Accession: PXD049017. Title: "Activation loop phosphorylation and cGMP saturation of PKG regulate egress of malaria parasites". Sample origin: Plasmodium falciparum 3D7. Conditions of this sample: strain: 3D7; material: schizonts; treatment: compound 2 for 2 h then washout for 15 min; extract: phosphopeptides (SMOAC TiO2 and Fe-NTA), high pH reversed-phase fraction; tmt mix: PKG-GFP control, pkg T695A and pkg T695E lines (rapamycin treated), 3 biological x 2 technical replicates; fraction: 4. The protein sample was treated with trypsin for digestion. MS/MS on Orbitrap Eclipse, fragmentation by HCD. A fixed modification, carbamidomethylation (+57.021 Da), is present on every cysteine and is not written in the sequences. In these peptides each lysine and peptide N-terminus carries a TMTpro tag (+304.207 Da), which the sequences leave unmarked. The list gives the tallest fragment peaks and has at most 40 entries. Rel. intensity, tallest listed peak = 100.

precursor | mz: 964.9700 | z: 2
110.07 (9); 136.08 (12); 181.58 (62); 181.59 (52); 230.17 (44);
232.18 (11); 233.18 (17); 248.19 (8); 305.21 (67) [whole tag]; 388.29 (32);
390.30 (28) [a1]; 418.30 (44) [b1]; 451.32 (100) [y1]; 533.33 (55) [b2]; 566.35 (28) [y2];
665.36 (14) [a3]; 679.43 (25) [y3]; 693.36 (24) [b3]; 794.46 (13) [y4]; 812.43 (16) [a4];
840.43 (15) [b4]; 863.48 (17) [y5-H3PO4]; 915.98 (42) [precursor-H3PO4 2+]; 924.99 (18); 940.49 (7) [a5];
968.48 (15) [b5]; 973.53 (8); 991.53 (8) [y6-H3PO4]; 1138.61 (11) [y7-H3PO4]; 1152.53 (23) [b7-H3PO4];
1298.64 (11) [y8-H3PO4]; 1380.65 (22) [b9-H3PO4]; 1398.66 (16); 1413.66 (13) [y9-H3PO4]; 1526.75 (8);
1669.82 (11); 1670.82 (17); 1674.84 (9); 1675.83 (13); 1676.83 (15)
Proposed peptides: {"IDCFQS(ph)DIDK": 0.99}
Mods: phosphorylation on S6; Calculated monoisotopic mass: 1927.9248 Da; Precursor mass error: +0.3 ppm; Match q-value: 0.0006; Observed mass: 1927.925 Da; Stretches of unproven order: none